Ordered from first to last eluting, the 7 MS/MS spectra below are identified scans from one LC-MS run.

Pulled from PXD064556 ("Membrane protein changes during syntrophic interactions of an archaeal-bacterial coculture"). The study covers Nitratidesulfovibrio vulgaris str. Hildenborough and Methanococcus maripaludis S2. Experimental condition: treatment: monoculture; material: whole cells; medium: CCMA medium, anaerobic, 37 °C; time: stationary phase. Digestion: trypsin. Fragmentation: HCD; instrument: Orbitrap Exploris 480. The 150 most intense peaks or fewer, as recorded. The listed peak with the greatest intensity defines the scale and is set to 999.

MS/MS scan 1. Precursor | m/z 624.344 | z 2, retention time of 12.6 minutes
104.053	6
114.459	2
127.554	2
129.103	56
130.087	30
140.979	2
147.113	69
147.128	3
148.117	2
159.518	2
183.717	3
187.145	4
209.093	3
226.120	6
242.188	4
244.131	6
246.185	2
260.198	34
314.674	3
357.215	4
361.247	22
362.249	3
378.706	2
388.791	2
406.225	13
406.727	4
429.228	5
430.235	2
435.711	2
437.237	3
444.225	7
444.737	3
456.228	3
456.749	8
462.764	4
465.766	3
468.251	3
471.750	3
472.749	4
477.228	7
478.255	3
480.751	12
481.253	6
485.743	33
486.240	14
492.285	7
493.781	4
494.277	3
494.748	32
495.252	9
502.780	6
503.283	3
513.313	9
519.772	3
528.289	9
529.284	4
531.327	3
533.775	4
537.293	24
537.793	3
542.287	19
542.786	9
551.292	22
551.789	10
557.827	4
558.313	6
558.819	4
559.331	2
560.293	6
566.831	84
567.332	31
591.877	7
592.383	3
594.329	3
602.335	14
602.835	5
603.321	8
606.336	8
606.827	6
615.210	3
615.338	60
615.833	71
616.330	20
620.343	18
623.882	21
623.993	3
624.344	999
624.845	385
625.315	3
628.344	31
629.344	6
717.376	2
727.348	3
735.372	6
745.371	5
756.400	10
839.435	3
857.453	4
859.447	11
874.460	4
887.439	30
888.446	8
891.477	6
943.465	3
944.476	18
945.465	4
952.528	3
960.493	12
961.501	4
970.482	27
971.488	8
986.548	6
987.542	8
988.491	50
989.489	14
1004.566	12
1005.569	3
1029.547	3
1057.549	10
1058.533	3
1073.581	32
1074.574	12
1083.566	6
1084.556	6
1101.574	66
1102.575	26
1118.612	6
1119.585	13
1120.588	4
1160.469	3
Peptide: DKIRDQMTLK [high]
PTMs: none
Formula: C52H94N16O17S
Peak labels: 147.113 y1 | 260.198 y2 | 361.247 y3 | 492.285 y4 | 620.343 y5 | 735.372 y6 | 891.477 y7 | 1004.566 y8 | 502.780 y8++ | 566.831 y9++ | 244.131 b2 | 357.215 b3 | 513.313 b4 | 628.344 b5 | 314.674 b5++ | 756.400 b6 | 378.706 b6++ | 887.439 b7 | 444.225 b7++ | 988.491 b8 | 494.748 b8++ | 1101.574 b9 | 551.292 b9++ | 129.103 y1-H2O | 130.087 y1-NH3 | 242.188 y2-H2O | 602.335 y5-H2O | 603.321 y5-NH3 | 874.460 y7-NH3 | 437.237 y7-H2O++ | 986.548 y8-H2O | 987.542 y8-NH3 | 493.781 y8-H2O++ | 494.277 y8-NH3++ | 557.827 y9-H2O++ | 558.313 y9-NH3++ | 226.120 b2-H2O | 435.711 b7-NH3++ | 970.482 b8-H2O | 485.743 b8-H2O++ | 1083.566 b9-H2O | 1084.556 b9-NH3 | 542.287 b9-H2O++ | 859.447 a7 | 960.493 a8 | 1073.581 a9 | 615.338 p-H2O++ | 615.833 p-NH3++ | 624.344 p++ | 104.053 imm(M) | 148.117 y1 13C | 362.249 y3 13C | 486.240 b8-H2O++ 13C | 495.252 b8++ 13C | 503.283 y8++ 13C | 542.786 b9-H2O++ 13C | 551.789 b9++ 13C | 558.819 y9-NH3++ 13C | 567.332 y9++ 13C | 616.330 p-NH3++ 13C | 624.845 p++ 13C | 629.344 b5 13C | 888.446 b7 13C | 961.501 a8 13C | 971.488 b8-H2O 13C | 989.489 b8 13C | 1005.569 y8 13C | 1102.575 b9 13C

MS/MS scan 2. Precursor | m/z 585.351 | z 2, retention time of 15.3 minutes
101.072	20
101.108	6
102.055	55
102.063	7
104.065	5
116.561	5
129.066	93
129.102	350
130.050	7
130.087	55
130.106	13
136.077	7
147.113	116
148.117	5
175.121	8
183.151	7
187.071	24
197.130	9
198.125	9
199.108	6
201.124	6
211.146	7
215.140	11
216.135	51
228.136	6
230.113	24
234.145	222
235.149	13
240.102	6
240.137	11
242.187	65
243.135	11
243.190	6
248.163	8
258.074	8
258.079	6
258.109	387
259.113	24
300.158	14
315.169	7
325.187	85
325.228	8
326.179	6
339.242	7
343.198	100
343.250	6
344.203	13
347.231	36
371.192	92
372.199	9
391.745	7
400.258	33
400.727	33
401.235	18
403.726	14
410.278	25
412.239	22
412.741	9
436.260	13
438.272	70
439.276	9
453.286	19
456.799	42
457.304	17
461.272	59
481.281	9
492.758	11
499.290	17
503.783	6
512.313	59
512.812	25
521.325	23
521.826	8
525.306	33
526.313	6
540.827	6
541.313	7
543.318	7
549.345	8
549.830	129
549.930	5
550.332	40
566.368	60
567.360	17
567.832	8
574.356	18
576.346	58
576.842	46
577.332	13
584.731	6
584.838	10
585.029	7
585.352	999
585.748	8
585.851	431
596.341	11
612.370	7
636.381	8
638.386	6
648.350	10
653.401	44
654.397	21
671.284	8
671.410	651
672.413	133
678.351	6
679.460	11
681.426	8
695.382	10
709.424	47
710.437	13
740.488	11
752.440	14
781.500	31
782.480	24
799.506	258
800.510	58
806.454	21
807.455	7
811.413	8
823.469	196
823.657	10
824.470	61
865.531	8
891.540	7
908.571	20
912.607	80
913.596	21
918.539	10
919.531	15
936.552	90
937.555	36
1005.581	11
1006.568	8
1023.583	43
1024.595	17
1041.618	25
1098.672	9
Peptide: AGEIKPINISK [high]
PTMs: none
Formula: C52H92N14O16
Peak labels: 147.113 y1 | 234.145 y2 | 347.231 y3 | 461.272 y4 | 574.356 y5 | 671.410 y6 | 799.506 y7 | 400.258 y7++ | 456.799 y8++ | 521.325 y9++ | 549.830 y10++ | 129.066 b2 | 258.109 b3 | 371.192 b4 | 499.290 b5 | 596.341 b6 | 709.424 b7 | 823.469 b8 | 412.239 b8++ | 936.552 b9 | 1023.583 b10 | 129.102 y1-H2O | 130.087 y1-NH3 | 216.135 y2-H2O | 653.401 y6-H2O | 781.500 y7-H2O | 782.480 y7-NH3 | 391.745 y7-NH3++ | 512.313 y9-H2O++ | 540.827 y10-H2O++ | 541.313 y10-NH3++ | 240.102 b3-H2O | 481.281 b5-H2O | 403.726 b8-NH3++ | 918.539 b9-H2O | 919.531 b9-NH3 | 1005.581 b10-H2O | 1006.568 b10-NH3 | 503.783 b10-NH3++ | 101.072 a2 | 230.113 a3 | 343.198 a4 | 681.426 a7 | 576.346 p-H2O++ | 585.352 p++ | 183.151 internal PI-CO | 187.071 internal GE | 201.124 internal IS | 211.146 internal PI | 215.140 internal EI-CO | 228.136 internal IN | 242.187 internal IK | 243.135 internal EI | 300.158 internal GEI | 315.169 internal NIS | 325.187 internal PIN | 339.242 internal IKP | 438.272 internal PINI | 453.286 internal KPIN | 525.306 internal PINIS | 101.108 imm(K) | 102.055 imm(E) | 130.106 y1-H2O 13C | 148.117 y1 13C | 235.149 y2 13C | 243.190 internal IK 13C | 259.113 b3 13C | 344.203 a4 13C | 372.199 b4 13C | 412.741 b8++ 13C | 439.276 internal PINI 13C | 457.304 y8++ 13C | 512.812 y9-H2O++ 13C | 521.826 y9++ 13C | 526.313 internal PINIS 13C | 550.332 y10++ 13C | 576.842 p-H2O++ 13C | 585.851 p++ 13C | 672.413 y6 13C | 800.510 y7 13C | 824.470 b8 13C | 937.555 b9 13C | 1024.595 b10 13C

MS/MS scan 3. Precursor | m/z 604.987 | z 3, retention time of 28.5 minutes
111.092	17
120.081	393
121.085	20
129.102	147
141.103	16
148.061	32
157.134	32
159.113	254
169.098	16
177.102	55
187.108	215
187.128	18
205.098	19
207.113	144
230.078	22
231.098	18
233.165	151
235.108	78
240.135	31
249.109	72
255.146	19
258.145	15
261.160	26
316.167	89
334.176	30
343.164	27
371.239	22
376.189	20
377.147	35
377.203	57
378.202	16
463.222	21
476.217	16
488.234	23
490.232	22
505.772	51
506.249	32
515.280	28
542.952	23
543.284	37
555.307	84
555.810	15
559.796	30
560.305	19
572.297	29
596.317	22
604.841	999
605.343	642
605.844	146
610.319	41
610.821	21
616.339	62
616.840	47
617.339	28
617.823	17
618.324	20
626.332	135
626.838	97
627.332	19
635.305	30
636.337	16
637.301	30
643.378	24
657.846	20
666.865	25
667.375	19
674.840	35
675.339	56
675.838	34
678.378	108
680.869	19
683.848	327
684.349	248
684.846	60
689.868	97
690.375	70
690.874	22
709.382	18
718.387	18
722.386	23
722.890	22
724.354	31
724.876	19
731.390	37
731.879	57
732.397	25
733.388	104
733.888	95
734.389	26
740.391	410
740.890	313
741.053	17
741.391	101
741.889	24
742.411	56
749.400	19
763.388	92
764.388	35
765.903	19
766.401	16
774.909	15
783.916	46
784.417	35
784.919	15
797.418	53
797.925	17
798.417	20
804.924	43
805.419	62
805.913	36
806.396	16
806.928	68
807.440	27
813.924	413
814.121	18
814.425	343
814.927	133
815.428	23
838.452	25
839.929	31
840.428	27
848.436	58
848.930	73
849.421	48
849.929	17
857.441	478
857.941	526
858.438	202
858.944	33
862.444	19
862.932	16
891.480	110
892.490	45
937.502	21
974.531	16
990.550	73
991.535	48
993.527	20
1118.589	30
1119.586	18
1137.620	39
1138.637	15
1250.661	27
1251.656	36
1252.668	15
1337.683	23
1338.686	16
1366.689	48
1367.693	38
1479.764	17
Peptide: VSFIDNFVKKEEKTE [high]
PTMs: none
Formula: C82H129N19O27
Peak labels: 148.061 y1 | 249.109 y2 | 377.203 y3 | 506.249 y4 | 763.388 y6 | 891.480 y7 | 990.550 y8 | 1137.620 y9 | 1251.656 y10 | 626.332 y10++ | 1366.689 y11 | 683.848 y11++ | 1479.764 y12 | 740.391 y12++ | 813.924 y13++ | 542.952 y13+++ | 857.441 y14++ | 187.108 b2 | 334.176 b3 | 231.098 y2-H2O | 488.234 y4-H2O | 560.305 y9-H2O++ | 617.823 y10-NH3++ | 674.840 y11-H2O++ | 675.339 y11-NH3++ | 731.390 y12-H2O++ | 731.879 y12-NH3++ | 804.924 y13-H2O++ | 805.419 y13-NH3++ | 848.436 y14-H2O++ | 848.930 y14-NH3++ | 169.098 b2-H2O | 316.167 b3-H2O | 159.113 a2 | 207.113 internal SF-CO | 230.078 internal DN | 233.165 internal FI-CO | 235.108 internal SF | 240.135 internal KE-H2O | 258.145 internal KE | 261.160 internal FI | 343.164 internal IDN | 376.189 internal FID | 377.147 internal DNF | 463.222 internal SFID | 476.217 internal DNFV | 490.232 internal FIDN | 515.280 internal KKEE | 120.081 imm(F) | 121.085 imm(F) 13C | 543.284 y13+++ 13C | 618.324 y10-NH3++ 13C | 626.838 y10++ 13C | 675.838 y11-NH3++ 13C | 684.349 y11++ 13C | 684.846 y11++ 13C2 | 740.890 y12++ 13C | 741.391 y12++ 13C2 | 741.889 y12++ 13C3 | 764.388 y6 13C | 814.425 y13++ 13C | 814.927 y13++ 13C2 | 815.428 y13++ 13C3 | 857.941 y14++ 13C | 858.438 y14++ 13C2 | 858.944 y14++ 13C3 | 892.490 y7 13C | 1252.668 y10 13C | 1367.693 y11 13C

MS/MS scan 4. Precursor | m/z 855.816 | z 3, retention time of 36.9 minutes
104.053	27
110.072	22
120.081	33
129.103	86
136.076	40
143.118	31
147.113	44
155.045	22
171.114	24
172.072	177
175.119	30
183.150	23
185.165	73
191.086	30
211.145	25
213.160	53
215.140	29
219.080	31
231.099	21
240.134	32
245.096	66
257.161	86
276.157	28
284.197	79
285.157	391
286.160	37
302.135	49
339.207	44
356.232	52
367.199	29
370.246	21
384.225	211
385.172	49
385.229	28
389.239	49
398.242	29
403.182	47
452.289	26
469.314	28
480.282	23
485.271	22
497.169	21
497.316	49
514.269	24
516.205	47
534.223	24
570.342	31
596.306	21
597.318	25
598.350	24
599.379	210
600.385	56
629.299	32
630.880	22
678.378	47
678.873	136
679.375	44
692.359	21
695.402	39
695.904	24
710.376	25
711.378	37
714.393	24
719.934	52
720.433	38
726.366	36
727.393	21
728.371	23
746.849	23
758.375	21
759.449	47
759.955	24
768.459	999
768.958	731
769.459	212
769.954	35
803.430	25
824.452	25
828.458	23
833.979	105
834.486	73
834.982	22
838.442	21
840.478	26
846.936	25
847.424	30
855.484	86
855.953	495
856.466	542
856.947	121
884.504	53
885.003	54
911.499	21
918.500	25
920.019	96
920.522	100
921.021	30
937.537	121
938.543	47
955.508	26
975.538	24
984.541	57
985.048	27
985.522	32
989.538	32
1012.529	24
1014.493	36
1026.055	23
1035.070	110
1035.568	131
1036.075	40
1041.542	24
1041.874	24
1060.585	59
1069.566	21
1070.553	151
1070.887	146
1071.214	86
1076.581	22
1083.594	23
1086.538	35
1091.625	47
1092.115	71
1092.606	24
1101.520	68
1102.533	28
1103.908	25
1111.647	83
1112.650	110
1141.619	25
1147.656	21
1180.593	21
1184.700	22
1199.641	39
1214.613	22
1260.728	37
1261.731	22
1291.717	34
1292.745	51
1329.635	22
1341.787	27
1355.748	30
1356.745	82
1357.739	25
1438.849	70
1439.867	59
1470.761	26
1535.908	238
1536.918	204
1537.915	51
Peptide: GNIVITEATMPPGTTEKLIPILEK [high]
PTMs: none
Formula: C115H197N27O36S
Peak labels: 147.113 y1 | 276.157 y2 | 389.239 y3 | 599.379 y5 | 1341.787 y12 | 1438.849 y13 | 719.934 y13++ | 1535.908 y14 | 768.459 y14++ | 833.979 y15++ | 884.504 y16++ | 920.019 y17++ | 984.541 y18++ | 1035.070 y19++ | 172.072 b2 | 285.157 b3 | 384.225 b4 | 497.316 b5 | 598.350 b6 | 727.393 b7 | 129.103 y1-H2O | 759.449 y14-H2O++ | 911.499 y17-NH3++ | 975.538 y18-H2O++ | 1026.055 y19-H2O++ | 155.045 b2-NH3 | 367.199 b4-NH3 | 480.282 b5-NH3 | 710.376 b7-NH3 | 1012.529 b10-H2O | 257.161 a3 | 356.232 a4 | 469.314 a5 | 183.150 internal IP-CO | 185.165 internal IV-CO | 211.145 internal IP | 213.160 internal IV | 215.140 internal IT | 231.099 internal TE | 302.135 internal TEA | 403.182 internal TEAT | 104.053 imm(M) | 286.160 b3 13C | 385.229 b4 13C | 600.385 y5 13C | 720.433 y13++ 13C | 759.955 y14-H2O++ 13C | 768.958 y14++ 13C | 769.459 y14++ 13C2 | 769.954 y14++ 13C3 | 834.486 y15++ 13C | 834.982 y15++ 13C2 | 885.003 y16++ 13C | 920.522 y17++ 13C | 921.021 y17++ 13C2 | 985.048 y18++ 13C | 1035.568 y19++ 13C | 1036.075 y19++ 13C2 | 1536.918 y14 13C | 1537.915 y14 13C2

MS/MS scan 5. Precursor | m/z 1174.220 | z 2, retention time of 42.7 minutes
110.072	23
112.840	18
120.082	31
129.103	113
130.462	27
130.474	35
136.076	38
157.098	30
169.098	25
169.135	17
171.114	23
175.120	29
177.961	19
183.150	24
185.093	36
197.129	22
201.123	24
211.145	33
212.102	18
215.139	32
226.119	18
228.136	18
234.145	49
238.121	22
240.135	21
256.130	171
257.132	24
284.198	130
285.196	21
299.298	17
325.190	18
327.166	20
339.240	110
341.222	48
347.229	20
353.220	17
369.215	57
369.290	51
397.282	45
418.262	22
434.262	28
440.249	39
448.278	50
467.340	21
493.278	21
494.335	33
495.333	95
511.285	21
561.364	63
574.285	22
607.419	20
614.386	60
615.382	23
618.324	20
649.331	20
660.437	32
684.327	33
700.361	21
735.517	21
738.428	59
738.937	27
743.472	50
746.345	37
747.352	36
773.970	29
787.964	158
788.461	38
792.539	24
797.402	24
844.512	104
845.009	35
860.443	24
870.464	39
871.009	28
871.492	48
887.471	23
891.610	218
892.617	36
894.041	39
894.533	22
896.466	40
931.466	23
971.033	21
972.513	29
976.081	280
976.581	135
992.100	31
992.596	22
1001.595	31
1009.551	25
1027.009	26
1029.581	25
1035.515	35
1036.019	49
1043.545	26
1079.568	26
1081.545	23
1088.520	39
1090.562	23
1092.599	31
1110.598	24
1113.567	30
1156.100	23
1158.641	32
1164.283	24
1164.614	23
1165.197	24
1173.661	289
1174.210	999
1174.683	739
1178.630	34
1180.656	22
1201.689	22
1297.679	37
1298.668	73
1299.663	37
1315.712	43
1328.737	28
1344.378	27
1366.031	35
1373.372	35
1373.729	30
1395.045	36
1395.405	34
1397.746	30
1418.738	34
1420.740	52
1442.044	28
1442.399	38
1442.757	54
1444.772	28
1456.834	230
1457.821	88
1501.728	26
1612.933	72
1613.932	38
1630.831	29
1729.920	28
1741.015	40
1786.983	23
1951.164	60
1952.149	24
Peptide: LGLIPIKGVPVSGDEVIVLTISK [high]
PTMs: none
Formula: C109H191N25O31
Peak labels: 234.145 y2 | 347.229 y3 | 448.278 y4 | 561.364 y5 | 660.437 y6 | 1456.834 y14 | 1612.933 y16 | 1741.015 y17 | 871.009 y17++ | 1951.164 y19 | 976.081 y19++ | 171.114 b2 | 284.198 b3 | 397.282 b4 | 494.335 b5 | 607.419 b6 | 735.517 b7 | 792.539 b8 | 891.610 b9 | 738.428 b15++ | 787.964 b16++ | 844.512 b17++ | 894.041 b18++ | 129.103 y1-H2O | 992.100 b20-H2O++ | 369.290 a4 | 285.196 internal KGV | 339.240 internal PIK | 353.220 internal GVPV | 495.333 internal PIKGV | 788.461 b16++ 13C | 845.009 b17++ 13C | 892.617 b9 13C | 976.581 y19++ 13C | 992.596 b20-H2O++ 13C | 1613.932 y16 13C

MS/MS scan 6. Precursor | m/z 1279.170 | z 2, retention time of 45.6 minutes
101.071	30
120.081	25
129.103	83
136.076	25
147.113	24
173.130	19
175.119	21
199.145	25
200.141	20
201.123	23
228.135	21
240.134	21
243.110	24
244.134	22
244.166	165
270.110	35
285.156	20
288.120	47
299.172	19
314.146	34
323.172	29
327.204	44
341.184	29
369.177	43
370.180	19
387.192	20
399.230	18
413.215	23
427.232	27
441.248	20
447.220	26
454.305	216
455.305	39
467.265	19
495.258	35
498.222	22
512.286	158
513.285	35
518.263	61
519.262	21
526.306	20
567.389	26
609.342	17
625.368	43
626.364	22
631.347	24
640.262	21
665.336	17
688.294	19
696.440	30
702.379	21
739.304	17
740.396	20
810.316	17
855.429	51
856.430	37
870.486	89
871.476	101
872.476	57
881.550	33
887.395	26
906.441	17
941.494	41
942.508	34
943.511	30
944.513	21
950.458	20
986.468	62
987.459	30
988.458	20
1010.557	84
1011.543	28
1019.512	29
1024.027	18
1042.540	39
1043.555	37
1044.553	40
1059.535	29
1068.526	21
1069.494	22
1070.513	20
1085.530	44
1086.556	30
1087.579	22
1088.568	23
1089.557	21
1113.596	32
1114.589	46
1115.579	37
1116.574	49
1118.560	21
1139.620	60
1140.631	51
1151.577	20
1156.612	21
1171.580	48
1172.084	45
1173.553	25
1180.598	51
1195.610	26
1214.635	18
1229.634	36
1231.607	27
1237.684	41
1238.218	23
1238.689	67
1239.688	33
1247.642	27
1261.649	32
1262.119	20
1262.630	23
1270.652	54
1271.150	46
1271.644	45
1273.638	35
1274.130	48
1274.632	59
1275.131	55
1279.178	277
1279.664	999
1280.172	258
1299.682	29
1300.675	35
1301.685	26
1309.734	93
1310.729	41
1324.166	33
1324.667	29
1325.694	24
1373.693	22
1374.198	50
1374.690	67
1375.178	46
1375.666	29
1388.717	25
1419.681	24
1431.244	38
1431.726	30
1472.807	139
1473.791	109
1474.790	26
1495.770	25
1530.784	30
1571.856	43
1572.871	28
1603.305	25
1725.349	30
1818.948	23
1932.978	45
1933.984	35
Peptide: VVQNAIDDM(ox)VFAVEEGKEIPLPK [high]
PTMs: oxidation on M9
Formula: C114H185N27O37S
Peak labels: 147.113 y1 | 244.166 y2 | 454.305 y4 | 567.389 y5 | 696.440 y6 | 881.550 y8 | 1139.620 y10 | 1238.689 y11 | 1309.734 y12 | 1932.978 y17 | 1229.634 y22++ | 199.145 b2 | 327.204 b3 | 441.248 b4 | 512.286 b5 | 625.368 b6 | 740.396 b7 | 855.429 b8 | 129.103 y1-H2O | 1171.580 y21-NH3++ | 495.258 b5-NH3 | 987.459 b18-NH3++ | 1270.652 p-NH3++ | 299.172 internal NAI | 314.146 internal QNA | 413.215 internal VQNA | 427.232 internal QNAI | 101.071 imm(Q) | 120.081 imm(F) | 455.305 y4 13C | 513.285 b5 13C | 856.430 b8 13C | 1140.631 y10 13C | 1172.084 y21-NH3++ 13C | 1239.688 y11 13C | 1271.150 p-NH3++ 13C | 1271.644 p-NH3++ 13C2 | 1310.729 y12 13C | 1933.984 y17 13C
Probable second peptide in the scan: EGTVEDGSAQITVSASAESDEIKDLWATAPAAIAGQDK, charge 3, m/z 1277.96; its peaks: 288.120 b3 | 447.220 y4 | 631.347 y6 | 702.379 y7 | 1113.596 y12 | 1299.682 y13

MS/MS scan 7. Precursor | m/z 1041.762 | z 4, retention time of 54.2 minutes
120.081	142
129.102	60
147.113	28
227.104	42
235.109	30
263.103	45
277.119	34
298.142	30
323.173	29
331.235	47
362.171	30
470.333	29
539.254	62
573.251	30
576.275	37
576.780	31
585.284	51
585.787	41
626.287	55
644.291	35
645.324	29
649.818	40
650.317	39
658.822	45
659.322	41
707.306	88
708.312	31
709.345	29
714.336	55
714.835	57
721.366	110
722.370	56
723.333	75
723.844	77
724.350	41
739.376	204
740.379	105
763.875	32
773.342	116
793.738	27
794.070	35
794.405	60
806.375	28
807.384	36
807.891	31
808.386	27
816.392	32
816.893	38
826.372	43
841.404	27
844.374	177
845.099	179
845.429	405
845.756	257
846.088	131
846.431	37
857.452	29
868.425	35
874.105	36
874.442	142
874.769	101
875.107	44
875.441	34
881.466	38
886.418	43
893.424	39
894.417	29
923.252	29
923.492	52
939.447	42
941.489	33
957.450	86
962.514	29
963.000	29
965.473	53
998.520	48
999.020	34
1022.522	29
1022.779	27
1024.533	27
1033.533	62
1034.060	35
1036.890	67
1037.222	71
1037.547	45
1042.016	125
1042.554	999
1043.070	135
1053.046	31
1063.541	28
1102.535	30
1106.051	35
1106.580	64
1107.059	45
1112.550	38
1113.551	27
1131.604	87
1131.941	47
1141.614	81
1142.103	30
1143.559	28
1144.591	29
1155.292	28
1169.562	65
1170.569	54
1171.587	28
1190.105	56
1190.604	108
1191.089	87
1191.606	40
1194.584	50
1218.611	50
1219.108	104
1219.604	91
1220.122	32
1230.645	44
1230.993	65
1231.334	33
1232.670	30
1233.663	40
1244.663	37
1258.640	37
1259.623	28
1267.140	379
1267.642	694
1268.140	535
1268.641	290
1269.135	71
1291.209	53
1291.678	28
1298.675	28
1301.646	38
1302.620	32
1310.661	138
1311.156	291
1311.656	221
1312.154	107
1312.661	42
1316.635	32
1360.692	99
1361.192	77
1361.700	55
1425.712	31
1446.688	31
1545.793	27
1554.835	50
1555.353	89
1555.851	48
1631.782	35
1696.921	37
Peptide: GSSGHISIPEFGFEVSPGPASEAYVSNVEGVLTRMEDAIK [fairly high]
PTMs: none
Formula: C183H283N47O62S
Peak labels: 147.113 y1 | 331.235 y3 | 1232.670 y11 | 962.514 y17++ | 1106.051 y20++ | 1190.105 y22++ | 793.738 y22+++ | 1218.611 y23++ | 1267.140 y24++ | 845.099 y24+++ | 1310.661 y25++ | 874.105 y25+++ | 539.254 b6 | 626.287 b7 | 739.376 b8 | 965.473 b10 | 1112.550 b11 | 1169.562 b12 | 585.284 b12++ | 1316.635 b13 | 658.822 b13++ | 723.333 b14++ | 1631.782 b16 | 816.392 b16++ | 893.424 b18++ | 129.102 y1-H2O | 845.429 y7-NH3 | 1258.640 y24-NH3++ | 1301.646 y25-H2O++ | 721.366 b8-H2O | 576.275 b12-H2O++ | 649.818 b13-H2O++ | 714.336 b14-H2O++ | 763.875 b15-H2O++ | 807.384 b16-H2O++ | 323.173 internal PGPA | 707.306 internal PEFGFE | 120.081 imm(F) | 576.780 b12-H2O++ 13C | 585.787 b12++ 13C | 650.317 b13-H2O++ 13C | 659.322 b13++ 13C | 708.312 internal PEFGFE 13C | 714.835 b14-H2O++ 13C | 722.370 b8-H2O 13C | 740.379 b8 13C | 794.070 y22+++ 13C | 794.405 y22+++ 13C2 | 807.891 b16-H2O++ 13C | 808.386 b16-H2O++ 13C2 | 816.893 b16++ 13C | 846.431 y7-NH3 13C | 1113.551 b11 13C | 1170.569 b12 13C | 1190.604 y22++ 13C | 1219.108 y23++ 13C | 1219.604 y23++ 13C2 | 1233.663 y11 13C | 1267.642 y24++ 13C | 1268.140 y24++ 13C2 | 1268.641 y24++ 13C3 | 1311.156 y25++ 13C | 1311.656 y25++ 13C2 | 1312.154 y25++ 13C3